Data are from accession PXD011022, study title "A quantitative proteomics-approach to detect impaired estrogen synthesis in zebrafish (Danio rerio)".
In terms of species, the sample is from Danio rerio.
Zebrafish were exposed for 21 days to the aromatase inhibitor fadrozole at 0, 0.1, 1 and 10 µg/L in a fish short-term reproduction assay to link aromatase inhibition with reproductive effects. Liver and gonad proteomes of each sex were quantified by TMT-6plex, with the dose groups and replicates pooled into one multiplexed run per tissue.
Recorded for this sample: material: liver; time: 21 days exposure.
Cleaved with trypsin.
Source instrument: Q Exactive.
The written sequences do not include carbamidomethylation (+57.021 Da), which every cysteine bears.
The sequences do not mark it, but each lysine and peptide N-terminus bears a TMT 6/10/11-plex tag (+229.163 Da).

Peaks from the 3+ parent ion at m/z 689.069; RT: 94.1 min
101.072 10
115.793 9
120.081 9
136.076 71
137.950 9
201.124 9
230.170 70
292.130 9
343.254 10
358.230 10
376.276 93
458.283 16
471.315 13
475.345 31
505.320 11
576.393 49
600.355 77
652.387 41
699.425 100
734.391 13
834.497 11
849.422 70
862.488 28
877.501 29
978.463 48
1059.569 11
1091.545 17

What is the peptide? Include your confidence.
QLEVYQSIADLTVK
Confidence: firm, 99%
Next best: none

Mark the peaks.
376.276 (y1) | 475.345 (y2) | 576.393 (y3) | 358.230 (b1) | 471.315 (b2) | 600.355 (b3) | 699.425 (b4) | 862.488 (b5) | 1059.569 (b7-H2O) | 834.497 (a5) | 201.124 (int SI) | 292.130 (int YQ) | 101.072 (imm Q) | 136.076 (imm Y) | 230.170 (cleaved tag)

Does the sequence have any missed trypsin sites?
There are none.

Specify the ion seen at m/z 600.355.
The peak at m/z 600.355 is b3: the first 3 residues (QLE), charge 1+.